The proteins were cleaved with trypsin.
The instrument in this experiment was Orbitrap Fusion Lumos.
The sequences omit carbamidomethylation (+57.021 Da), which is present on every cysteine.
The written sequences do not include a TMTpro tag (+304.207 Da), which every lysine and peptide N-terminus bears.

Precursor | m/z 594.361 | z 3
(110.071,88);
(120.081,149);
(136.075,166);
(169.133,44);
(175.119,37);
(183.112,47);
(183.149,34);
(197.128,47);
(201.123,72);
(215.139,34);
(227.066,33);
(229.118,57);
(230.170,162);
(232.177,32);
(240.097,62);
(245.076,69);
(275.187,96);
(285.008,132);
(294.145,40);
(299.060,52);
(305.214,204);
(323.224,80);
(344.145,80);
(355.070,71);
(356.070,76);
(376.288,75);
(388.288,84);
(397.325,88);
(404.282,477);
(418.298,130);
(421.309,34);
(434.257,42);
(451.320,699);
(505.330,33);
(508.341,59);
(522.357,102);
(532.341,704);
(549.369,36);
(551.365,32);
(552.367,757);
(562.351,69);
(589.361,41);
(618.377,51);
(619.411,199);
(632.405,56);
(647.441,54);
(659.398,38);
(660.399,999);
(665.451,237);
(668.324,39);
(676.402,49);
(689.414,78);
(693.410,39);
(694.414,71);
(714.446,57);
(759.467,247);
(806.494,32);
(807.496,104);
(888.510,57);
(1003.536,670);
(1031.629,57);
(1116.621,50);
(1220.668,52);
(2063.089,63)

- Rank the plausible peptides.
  {"VQQVEDLLTK": "99%"}

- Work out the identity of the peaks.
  [(197.128, "LT-H2O internal"), (201.123, "VE-CO internal"), (215.139, "LT internal"), (227.066, "ED-H2O internal"), (229.118, "VE internal"), (245.076, "ED internal"), (305.214, "whole tag"), (344.145, "VED internal"), (376.288, "a1+"), (404.282, "b1+"), (451.320, "y1+"), (532.341, "b2+"), (552.367, "y2+"), (632.405, "a3+"), (647.441, "y3-H2O+"), (660.399, "b3+"), (665.451, "y3+"), (759.467, "b4+"), (888.510, "b5+"), (1003.536, "b6+"), (1116.621, "b7+")]

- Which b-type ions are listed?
  b1, b2, b3, b4, b5, b6 and b7.

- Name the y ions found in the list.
  y1, y2 and y3.